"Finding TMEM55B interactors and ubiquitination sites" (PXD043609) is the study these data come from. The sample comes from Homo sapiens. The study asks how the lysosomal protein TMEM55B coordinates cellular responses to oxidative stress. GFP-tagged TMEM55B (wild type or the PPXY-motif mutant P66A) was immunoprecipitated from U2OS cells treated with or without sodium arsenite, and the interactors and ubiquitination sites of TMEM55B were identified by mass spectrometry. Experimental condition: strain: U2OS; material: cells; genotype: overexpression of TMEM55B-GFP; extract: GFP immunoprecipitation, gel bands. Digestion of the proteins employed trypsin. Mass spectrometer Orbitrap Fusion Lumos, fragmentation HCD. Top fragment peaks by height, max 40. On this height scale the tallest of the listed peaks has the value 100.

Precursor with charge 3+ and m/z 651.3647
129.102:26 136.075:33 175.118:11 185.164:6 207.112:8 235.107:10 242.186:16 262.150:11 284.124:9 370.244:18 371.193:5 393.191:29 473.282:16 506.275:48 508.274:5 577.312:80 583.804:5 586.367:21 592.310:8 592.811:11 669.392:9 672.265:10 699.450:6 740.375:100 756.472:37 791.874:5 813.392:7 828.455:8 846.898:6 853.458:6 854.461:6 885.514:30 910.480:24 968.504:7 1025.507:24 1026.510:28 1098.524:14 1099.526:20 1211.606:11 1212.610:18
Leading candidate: VLKEQAPDSVEGLLNALR [probable]
Elemental formula: C85H146N24O28
Matched intensity: 19%
Bond coverage: 8 of 17
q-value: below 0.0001
Source protein: CYFIP-related Rac1 interactor A (CYRIA, Q9H0Q0)
Location: 286-303
Neutral mass: 1951.072 Da
Stretches of unproven order: V1-A6, P7-S9, N15-L17
Matched peaks:
y1	175.118
y4	473.282
y5	586.367
y6	699.450
y7	756.472
y8	885.514
b6	669.392
b9	968.504
a2	185.164